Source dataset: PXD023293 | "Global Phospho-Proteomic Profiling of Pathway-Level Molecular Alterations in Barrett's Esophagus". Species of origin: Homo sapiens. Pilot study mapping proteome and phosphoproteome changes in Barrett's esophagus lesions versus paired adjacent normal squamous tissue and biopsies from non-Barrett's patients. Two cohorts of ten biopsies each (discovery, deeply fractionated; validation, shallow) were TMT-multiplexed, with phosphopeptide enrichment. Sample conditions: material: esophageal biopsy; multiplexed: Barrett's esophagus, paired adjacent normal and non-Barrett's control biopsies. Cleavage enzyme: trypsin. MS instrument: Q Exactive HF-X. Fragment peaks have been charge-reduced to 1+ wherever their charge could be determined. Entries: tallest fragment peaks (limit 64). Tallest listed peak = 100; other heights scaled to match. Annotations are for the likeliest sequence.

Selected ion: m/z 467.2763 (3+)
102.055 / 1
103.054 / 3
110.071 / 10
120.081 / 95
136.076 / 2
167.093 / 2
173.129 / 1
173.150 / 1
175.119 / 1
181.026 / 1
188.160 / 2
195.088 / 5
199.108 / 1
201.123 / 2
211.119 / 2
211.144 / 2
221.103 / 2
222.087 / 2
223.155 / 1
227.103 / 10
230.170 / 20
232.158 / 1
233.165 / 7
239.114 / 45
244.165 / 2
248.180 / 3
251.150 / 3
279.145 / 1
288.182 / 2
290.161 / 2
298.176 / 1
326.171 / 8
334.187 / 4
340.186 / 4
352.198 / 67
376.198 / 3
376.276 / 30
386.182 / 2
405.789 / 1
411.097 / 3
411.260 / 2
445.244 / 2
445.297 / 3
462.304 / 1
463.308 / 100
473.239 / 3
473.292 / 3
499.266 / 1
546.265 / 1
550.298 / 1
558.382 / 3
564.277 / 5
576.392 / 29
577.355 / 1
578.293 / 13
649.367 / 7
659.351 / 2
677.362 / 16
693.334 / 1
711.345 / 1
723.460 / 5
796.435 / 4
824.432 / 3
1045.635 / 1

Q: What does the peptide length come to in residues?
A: Peptide length = 10 residues.

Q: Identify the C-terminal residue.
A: Lysine, i.e. K.

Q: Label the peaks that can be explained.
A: immonium E = 102.055; immonium H = 110.071; immonium F = 120.081; internal LS-CO = 173.129; internal PE-CO = 199.108; internal LS = 201.123; a2 = 211.119; internal LP = 211.144; b2-H2O = 221.103; y2-H2O(2+) = 223.155; internal PE = 227.103; intact tag = 230.170; y2(2+) = 232.158; b2 = 239.114; internal HL = 251.150; internal PEV = 326.171; b3-H2O = 334.187; internal LPE = 340.186; b3 = 352.198; y1 = 376.276; y2-H2O = 445.297; y2 = 463.308; internal PEVF = 473.239; a5 = 550.298; y3-H2O = 558.382; y3 = 576.392; b5 = 578.293; a6 = 649.367; b6-H2O = 659.351; b6 = 677.362; y4 = 723.460; a7 = 796.435; b7 = 824.432

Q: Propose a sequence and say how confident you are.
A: THLPEVFLSK[+229.1629] (0.99)

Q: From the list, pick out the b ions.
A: b2, b3, b5, b6 and b7.

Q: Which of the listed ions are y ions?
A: y1, y2, y3 and y4.

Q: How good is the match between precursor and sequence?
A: That is an error of -0.2 ppm, since the calculated m/z is 467.2764.

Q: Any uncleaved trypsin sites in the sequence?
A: None.